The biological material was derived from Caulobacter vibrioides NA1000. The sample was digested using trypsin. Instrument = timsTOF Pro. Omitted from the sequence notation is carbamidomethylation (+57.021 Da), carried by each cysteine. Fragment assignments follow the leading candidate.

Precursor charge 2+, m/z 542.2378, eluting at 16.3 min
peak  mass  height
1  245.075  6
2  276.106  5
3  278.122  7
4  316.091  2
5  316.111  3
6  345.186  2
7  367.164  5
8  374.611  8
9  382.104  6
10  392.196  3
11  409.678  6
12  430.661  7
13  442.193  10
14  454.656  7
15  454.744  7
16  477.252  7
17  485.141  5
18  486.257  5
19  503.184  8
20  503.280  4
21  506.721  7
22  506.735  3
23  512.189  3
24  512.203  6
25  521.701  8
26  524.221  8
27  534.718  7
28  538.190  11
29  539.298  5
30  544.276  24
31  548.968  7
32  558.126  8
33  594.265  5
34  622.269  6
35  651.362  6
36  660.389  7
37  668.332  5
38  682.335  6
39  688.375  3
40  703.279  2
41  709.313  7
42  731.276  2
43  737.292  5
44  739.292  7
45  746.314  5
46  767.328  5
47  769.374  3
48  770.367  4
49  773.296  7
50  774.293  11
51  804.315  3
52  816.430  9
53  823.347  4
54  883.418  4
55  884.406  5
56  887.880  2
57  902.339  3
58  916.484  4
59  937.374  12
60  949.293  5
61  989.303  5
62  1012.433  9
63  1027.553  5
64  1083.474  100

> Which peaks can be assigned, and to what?
y4: 544.276
y7^2+ +DSH: 442.193
y8 +E: 1012.433
y8^2+: 506.721
b3 +AED: 316.111
b7: 774.293
b8 +Y: 937.374
precursor: 1083.474

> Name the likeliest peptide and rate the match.
AEDSHSFYK [very strong]